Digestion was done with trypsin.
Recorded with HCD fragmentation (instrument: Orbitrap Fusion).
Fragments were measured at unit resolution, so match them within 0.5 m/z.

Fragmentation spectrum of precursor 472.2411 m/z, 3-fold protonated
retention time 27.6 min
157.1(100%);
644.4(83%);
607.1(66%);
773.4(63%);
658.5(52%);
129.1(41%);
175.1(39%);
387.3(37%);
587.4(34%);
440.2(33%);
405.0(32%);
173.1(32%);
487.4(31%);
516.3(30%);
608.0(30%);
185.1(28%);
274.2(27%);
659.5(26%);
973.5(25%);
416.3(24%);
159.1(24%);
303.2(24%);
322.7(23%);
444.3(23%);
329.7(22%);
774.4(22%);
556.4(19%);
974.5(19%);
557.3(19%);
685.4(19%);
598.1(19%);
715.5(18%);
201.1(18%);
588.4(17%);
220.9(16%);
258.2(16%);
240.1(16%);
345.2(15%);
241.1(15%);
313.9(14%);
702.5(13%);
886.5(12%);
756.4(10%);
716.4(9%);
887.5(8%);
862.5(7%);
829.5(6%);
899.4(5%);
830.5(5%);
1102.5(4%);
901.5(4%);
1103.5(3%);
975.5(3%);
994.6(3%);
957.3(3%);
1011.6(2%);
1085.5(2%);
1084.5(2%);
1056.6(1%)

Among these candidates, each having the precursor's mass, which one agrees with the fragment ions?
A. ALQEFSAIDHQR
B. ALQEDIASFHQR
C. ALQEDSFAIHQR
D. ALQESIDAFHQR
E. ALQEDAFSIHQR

Candidate D. Matched b and y ions per candidate: 10 for A, 12 for B, 13 for C, 16 for D and 12 for E.

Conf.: firm
Peaks accounted for: 157.1 = y1-18 or a2 | 175.1 = y1 | 185.1 = b2 | 220.9 = y3^2 | 303.2 = y2 | 329.7 = y5^2 | 387.3 = y6^2 | 440.2 = y3 | 487.4 = y8^2 | 587.4 = y4 | 588.4 = y4 iso1 | 658.5 = y5 | 659.5 = y5 iso1 | 773.4 = y6 | 774.4 = y6 iso1 | 886.5 = y7 | 887.5 = y7 iso1 | 973.5 = y8 | 974.5 = y8 iso1 | 1084.5 = y9-18 | 1102.5 = y9 | 1103.5 = y9 iso1